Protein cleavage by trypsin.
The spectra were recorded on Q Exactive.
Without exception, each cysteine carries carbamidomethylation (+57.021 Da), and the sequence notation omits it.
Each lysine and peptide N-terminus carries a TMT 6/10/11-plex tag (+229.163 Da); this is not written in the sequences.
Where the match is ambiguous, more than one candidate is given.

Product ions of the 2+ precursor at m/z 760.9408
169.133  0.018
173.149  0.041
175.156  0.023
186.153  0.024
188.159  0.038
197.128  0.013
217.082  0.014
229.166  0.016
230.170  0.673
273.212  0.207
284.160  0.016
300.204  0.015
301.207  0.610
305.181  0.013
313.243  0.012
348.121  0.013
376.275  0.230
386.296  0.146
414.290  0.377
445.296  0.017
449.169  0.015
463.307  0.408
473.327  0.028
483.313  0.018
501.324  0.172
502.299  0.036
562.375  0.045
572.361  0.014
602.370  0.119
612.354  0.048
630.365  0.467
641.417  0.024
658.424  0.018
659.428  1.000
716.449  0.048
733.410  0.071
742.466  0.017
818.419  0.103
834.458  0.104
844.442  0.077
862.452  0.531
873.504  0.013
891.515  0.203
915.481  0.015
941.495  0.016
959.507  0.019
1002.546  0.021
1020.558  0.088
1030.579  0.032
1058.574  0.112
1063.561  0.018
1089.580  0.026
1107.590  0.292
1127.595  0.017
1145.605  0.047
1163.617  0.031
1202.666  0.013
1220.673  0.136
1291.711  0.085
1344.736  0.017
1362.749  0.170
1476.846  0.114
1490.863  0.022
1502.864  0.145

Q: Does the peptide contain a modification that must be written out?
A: Negative.

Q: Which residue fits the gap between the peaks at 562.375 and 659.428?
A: Here the gap is 97.053, a match for proline (P) with its residue mass of 97.053.

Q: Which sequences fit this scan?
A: AISEMTPVSK
Estimated confidence: high
Runners-up: none in contention

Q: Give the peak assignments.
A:
mz,ion
659.428,y4
230.170,cleaved tag
301.207,b1
862.452,b6
630.365,b4
463.307,y2
414.290,b2
1107.590,y8
376.275,y1
273.212,a1
891.515,y6
501.324,b3
386.296,a2
1220.673,y9
602.370,a4
1058.574,b8
834.458,a6
1020.558,y7
844.442,b6-H2O
612.354,b4-H2O
1145.605,b9
562.375,y3
1030.579,a8
473.327,a3
1089.580,y8-H2O
641.417,y4-H2O
1002.546,y7-H2O
959.507,b7
483.313,b3-H2O
169.133,internal PV-CO
445.296,y2-H2O
742.466,y5-H2O
1127.595,b9-H2O
941.495,b7-H2O
284.160,internal PVS
449.169,internal SEMT
217.082,internal SE
873.504,y6-H2O
197.128,internal PV
348.121,internal SEM
1202.666,y9-H2O

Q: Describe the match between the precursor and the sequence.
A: Error in ppm: -1.0 (calculated m/z 760.9416).

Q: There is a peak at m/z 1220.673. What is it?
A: The ion y9 gives the peak at m/z 1220.673; it corresponds to the last 9 residues (ISEMTPVSK), charge 1+.

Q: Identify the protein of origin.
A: 33 kDa chaperonin (hslO, P64400), residues 196 to 205.

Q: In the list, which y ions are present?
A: y1, y2, y3, y4, y6, y7, y8 and y9.